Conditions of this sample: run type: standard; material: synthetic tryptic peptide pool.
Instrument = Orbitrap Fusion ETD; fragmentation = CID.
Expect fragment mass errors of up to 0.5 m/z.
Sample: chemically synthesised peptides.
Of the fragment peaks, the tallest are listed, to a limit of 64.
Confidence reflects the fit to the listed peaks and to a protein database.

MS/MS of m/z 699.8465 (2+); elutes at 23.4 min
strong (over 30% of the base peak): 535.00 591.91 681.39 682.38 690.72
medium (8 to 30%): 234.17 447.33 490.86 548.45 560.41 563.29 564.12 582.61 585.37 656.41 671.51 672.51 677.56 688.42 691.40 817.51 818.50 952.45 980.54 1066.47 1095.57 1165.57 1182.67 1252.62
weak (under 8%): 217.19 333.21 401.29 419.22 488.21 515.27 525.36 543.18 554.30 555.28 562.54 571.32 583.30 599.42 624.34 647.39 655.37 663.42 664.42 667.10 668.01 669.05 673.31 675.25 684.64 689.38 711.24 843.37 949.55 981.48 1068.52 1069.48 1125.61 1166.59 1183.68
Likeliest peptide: SESDYEKLNVSK
Match probability: 0.99
Chemical formula: C59H95N15O24; Calculated monoisotopic mass: 1397.6674 Da; Error: +7.9 ppm; Intensity explained: 57%; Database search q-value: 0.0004; Observed mass: 1397.678 Da
What each peak is:
| m/z | ion |
|---|---|
| 591.91 | y10 2+ |
| 690.72 | precursor-H2O 2+ |
| 980.54 | y8 |
| 1165.57 | b10 |
| 817.51 | y7 |
| 560.41 | y5 |
| 688.42 | y6 |
| 1182.67 | y10 |
| 952.45 | b8 |
| 447.33 | y4 |
| 490.86 | y8 2+ |
| 671.51 | y6-NH3 |
| 1095.57 | y9 |
| 234.17 | y2 |
| 656.41 | y11 2+ |
| 548.45 | y9 2+ |
| 1066.47 | b9 |
| 1252.62 | b11 |
| 818.50 | y7 M+1 |
| 419.22 | b4 |
| 1166.59 | b10 M+1 |
| 1183.68 | y10 M+1 |
| 554.30 | a5 |
| 711.24 | b6 |
| 981.48 | y8 M+1 |
| 401.29 | b4-H2O |
| 689.38 | y6 M+1 |
| 333.21 | y3 |